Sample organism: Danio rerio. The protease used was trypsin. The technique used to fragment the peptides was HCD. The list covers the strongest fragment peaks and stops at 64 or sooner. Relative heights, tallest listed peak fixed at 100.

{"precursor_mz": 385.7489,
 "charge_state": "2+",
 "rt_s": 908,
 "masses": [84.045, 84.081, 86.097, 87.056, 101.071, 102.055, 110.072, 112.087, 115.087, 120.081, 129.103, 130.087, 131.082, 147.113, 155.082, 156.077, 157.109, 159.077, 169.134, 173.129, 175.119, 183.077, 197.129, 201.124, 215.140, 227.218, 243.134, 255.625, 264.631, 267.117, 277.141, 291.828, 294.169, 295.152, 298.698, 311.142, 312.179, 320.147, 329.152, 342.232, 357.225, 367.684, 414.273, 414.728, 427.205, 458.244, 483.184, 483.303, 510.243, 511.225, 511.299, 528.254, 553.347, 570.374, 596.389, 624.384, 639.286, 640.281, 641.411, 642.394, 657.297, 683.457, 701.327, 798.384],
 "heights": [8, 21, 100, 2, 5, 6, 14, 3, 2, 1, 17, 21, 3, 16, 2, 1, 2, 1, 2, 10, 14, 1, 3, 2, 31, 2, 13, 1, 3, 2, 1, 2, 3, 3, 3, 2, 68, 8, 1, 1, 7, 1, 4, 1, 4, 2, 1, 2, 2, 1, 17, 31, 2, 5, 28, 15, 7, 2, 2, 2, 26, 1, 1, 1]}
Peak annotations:
- y1 +K, 147.113
- y4 +PGI, 414.273
- y5 +R, 570.374
- y6 +L, 683.457
- y6++, 342.232
- b2 +SL, 201.124
- b3 +R, 357.225
- b5 +PG, 511.299
- b6 +I, 624.384
- y1-H2O, 129.103
- y1-NH3, 130.087
- y5-NH3, 553.347
- a2, 173.129
- a5, 483.303
- a6, 596.389
- K-NH3 immonium, 84.081
- L/I immonium, 86.097
- R-NH3 immonium, 112.087
Peptide: SLRPGIK
Posterior probability: 95%
Next best: none close
Modifications: none
Elemental formula: C34H63N11O9
Theoretical neutral mass: 769.4810 Da